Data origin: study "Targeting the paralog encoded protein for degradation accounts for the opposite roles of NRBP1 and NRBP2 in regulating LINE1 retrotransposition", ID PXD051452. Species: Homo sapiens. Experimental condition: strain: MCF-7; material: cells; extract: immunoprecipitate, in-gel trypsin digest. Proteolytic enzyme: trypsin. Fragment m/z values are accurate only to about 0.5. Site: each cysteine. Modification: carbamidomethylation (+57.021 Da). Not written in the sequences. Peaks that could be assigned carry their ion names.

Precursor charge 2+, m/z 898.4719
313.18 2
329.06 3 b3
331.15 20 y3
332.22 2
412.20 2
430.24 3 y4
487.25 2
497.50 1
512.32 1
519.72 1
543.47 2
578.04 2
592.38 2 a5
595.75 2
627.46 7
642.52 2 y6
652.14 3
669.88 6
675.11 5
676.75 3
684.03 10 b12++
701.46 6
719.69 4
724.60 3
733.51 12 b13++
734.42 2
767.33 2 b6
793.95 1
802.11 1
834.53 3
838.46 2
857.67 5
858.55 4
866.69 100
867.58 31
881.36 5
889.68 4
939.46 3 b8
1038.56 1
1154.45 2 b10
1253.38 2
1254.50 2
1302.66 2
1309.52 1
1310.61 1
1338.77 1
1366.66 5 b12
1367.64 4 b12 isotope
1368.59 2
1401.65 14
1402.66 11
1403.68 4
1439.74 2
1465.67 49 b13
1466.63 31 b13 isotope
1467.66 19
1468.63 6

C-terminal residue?
Lysine, symbol K.

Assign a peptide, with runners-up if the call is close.
  RGDKYM[+15.9949]ATSQVLVPSK, probability 0.99

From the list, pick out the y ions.
y3, y4 and y6.

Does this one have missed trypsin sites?
2, namely after R1 and K4.

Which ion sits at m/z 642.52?
The peak at m/z 642.52 is the ion y6, which here means the last 6 residues (VLVPSK), charge 1+.

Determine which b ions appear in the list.
b3, b6, b8, b10, b12 and b13.